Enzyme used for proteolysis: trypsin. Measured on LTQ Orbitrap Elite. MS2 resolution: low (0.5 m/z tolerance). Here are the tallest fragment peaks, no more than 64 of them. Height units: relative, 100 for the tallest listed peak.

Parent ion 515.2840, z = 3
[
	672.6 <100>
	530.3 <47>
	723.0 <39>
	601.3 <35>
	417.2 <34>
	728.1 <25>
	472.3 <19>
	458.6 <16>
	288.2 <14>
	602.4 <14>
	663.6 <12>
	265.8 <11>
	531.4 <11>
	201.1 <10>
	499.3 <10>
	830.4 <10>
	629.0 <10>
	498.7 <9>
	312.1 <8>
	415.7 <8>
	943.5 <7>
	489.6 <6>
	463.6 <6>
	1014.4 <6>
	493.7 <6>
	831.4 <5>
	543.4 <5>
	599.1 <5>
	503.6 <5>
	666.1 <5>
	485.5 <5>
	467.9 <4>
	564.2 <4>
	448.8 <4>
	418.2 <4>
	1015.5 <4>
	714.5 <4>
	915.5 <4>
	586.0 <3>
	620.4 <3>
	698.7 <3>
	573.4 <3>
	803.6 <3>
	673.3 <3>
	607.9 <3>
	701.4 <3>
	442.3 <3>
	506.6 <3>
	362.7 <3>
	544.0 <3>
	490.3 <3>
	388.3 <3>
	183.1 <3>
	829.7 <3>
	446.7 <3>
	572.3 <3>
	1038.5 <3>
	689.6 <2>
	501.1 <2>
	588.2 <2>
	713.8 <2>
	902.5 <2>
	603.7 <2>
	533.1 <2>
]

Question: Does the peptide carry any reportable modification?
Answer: Negative.

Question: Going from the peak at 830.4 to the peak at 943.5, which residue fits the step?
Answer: Delta = 113.1; match: leucine or isoleucine (L/I) (residue mass 113.1).

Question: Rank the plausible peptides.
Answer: VTEENKELAIELR (very high, 99%)

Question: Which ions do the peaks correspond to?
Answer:
* 672.6 = y11^2+
* 530.3 = y4
* 723.0 = y12^2+
* 601.3 = y5
* 417.2 = y3
* 472.3 = b8^2+
* 288.2 = y2
* 602.4 = y5 M+1
* 265.8 = y4^2+
* 531.4 = y4 M+1
* 201.1 = b2
* 830.4 = b7
* 629.0 = b11^2+
* 498.7 = b9-H2O^2+
* 312.1 = b3-H2O
* 415.7 = b7^2+
* 943.5 = b8
* 1014.4 = b9
* 831.4 = b7 M+1
* 543.4 = y9^2+
* 564.2 = b10^2+
* 418.2 = y3 M+1
* 1015.5 = b9 M+1
* 714.5 = y6
* 573.4 = b5
* 607.9 = y10^2+
* 701.4 = b6
* 183.1 = b2-H2O